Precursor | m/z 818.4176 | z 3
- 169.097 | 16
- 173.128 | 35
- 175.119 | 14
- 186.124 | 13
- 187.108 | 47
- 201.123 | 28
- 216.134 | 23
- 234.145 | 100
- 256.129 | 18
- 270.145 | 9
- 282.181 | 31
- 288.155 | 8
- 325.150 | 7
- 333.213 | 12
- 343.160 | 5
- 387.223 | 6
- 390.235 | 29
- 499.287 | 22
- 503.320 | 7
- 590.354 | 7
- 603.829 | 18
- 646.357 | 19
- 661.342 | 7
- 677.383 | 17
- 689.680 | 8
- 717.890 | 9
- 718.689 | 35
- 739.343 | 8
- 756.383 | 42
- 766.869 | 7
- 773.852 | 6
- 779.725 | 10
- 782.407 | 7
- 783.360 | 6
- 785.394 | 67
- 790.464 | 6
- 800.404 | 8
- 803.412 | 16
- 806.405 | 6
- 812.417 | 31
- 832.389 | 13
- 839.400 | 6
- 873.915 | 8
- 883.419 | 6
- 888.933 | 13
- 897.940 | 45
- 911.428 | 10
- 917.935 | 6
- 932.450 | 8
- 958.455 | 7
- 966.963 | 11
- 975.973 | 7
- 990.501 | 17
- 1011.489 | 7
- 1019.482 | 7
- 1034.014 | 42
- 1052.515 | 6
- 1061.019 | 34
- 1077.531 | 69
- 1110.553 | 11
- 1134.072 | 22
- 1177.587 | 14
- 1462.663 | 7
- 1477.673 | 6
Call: VSLSSK(cam)C(cam)AEIDREMISSLGVSK
Chance of being right: 0.90
Modified residues: carbamidomethylation on K6 and carbamidomethylation on C7
Monoisotopic mass: 2452.2302 Da
Error: +0.3 ppm
Intensity explained: 80%
Bond coverage: 18 of 21
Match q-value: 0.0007
Protein: DNA repair protein RAD50 (RAD50, Q92878)
Neutral mass: 2452.231 Da
Fragment matches: b2-18 at 169.097; int(SL-28) at 173.128; b2 at 187.108; int(SL) at 201.123; y2-18 at 216.134; y2 at 234.145; int(SLS-18) at 270.145; b3-18 at 282.181; int(SLS) at 288.155; y3 at 333.213; b4 at 387.223; y4 at 390.235; y5 at 503.320; y6 at 590.354; y11^2 at 603.829; y12^2 at 661.342; y7 at 677.383; y13^2 at 717.890; y19^3 at 718.689; y20^3 at 756.383; b13^2 at 766.869; y14^2 at 782.407; y21^3 at 785.394; y8 at 790.464; prec-18^3 at 812.417; b14^2 at 832.389; b15^2 at 888.933; y16^2 at 897.940; b16^2 at 932.450; b17-18^2 at 966.963; b17^2 at 975.973; y17^2 at 990.501; b9 at 1019.482; y18^2 at 1034.014; b19-17^2 at 1052.515; b19^2 at 1061.019; y19^2 at 1077.531; b20^2 at 1110.553; y20^2 at 1134.072; y21^2 at 1177.587

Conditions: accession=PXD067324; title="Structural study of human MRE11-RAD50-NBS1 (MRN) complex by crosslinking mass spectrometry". The material is from Homo sapiens. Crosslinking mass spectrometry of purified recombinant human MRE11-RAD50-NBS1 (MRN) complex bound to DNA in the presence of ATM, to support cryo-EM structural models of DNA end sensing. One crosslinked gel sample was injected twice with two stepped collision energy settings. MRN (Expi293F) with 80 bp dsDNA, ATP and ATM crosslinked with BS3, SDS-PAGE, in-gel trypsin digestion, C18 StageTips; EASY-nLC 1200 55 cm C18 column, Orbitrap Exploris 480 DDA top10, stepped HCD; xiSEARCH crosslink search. The proteins were cleaved with trypsin. MS instrument: Orbitrap Exploris 480. These are deconvoluted peaks, so an ion of higher charge, the precursor included, can appear at its 1+ m/z.